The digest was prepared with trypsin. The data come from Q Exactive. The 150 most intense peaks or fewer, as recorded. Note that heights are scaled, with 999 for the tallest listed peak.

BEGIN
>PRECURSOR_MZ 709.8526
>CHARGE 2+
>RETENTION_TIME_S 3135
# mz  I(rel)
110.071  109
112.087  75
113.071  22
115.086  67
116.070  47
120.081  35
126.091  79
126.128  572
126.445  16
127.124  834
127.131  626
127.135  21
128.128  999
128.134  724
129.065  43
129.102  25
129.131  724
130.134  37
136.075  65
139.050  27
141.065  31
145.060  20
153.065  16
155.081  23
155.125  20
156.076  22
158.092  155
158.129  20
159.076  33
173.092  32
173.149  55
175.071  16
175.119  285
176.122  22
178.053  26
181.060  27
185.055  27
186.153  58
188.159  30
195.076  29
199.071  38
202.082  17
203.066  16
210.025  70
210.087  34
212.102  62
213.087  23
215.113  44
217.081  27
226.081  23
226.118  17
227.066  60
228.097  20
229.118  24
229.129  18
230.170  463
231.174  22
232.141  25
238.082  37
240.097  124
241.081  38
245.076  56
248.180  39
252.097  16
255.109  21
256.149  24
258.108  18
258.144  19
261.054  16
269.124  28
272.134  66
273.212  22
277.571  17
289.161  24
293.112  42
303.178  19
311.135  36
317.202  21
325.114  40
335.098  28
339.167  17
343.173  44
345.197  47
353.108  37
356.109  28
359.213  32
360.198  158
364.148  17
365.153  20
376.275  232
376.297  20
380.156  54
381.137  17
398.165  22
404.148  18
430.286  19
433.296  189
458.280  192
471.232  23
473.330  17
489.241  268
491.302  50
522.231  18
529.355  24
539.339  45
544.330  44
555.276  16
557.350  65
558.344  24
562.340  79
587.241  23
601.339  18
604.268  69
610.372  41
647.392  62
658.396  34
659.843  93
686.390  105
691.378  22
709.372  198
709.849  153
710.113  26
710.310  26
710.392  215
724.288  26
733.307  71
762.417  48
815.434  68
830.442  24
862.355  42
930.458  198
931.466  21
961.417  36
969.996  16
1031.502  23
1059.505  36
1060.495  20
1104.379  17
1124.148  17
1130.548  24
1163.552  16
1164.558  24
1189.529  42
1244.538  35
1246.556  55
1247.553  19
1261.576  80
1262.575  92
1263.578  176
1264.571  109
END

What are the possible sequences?
(tmt)-K(succ)VEEDEAGGR [90%]

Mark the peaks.
175.119 = y(1), 232.141 = y(2), 289.161 = y(3), 360.198 = y(4), 489.241 = y(5), 604.268 = y(6), 733.307 = y(7), 862.355 = y(8), 961.417 = y(9), 458.280 = b(1), 557.350 = b(2), 686.390 = b(3), 815.434 = b(4), 930.458 = b(5), 1059.505 = b(6), 1130.548 = b(7), 158.092 = y(1)-NH3, 215.113 = y(2)-NH3, 272.134 = y(3)-NH3, 343.173 = y(4)-NH3, 471.232 = y(5)-H2O, 587.241 = y(6)-NH3, 539.339 = b(2)-H2O, 430.286 = a(1), 529.355 = a(2), 658.396 = a(3), 1031.502 = a(6), 709.849 = parent++, 240.097 = int(EAG-H2O), 258.108 = int(EAG), 112.087 = imm(R-NH3), 230.170 = whole tag, 126.128 = tag reporter, 127.124 = tag reporter, 127.131 = tag reporter, 127.135 = tag reporter, 128.128 = tag reporter, 128.134 = tag reporter, 129.131 = tag reporter, 130.134 = tag reporter, 176.122 = y(1) isotope, 231.174 = whole tag isotope, 931.466 = b(5) isotope

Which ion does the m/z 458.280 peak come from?
At m/z 458.280 the ion is b(1), which denotes the first residue (K), charge 1+.

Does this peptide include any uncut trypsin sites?
No, none.